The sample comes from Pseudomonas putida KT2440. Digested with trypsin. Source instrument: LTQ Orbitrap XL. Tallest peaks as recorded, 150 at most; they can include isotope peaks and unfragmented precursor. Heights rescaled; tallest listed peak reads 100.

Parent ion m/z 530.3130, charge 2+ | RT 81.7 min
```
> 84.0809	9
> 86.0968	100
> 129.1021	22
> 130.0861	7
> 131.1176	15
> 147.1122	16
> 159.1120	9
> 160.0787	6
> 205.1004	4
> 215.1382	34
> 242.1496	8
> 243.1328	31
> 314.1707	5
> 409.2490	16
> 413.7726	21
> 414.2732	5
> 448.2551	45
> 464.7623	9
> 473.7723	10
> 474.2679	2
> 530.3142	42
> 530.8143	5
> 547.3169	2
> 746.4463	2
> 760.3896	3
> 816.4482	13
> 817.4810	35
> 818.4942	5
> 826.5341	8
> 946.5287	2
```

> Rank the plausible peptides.
IEAAKVPGFK (99%)

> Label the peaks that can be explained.
147.11 -> y1, 448.26 -> y4, 547.32 -> y5, 746.45 -> y7, 817.48 -> y8, 409.25 -> y8++, 946.53 -> y9, 473.77 -> y9++, 243.13 -> b2, 314.17 -> b3, 129.10 -> y1-H2O, 130.09 -> y1-NH3, 464.76 -> y9-H2O++, 215.14 -> a2, 530.31 -> parent++, 84.08 -> imm. K-NH3, 86.10 -> imm. L/I, 530.81 -> parent++ M+1

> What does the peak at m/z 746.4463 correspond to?
m/z 746.4463 = y7; the last 7 residues (AKVPGFK), charge 1+.

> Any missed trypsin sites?
The enzyme failed to cut after K5, giving a count of 1.

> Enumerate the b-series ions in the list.
b2 and b3.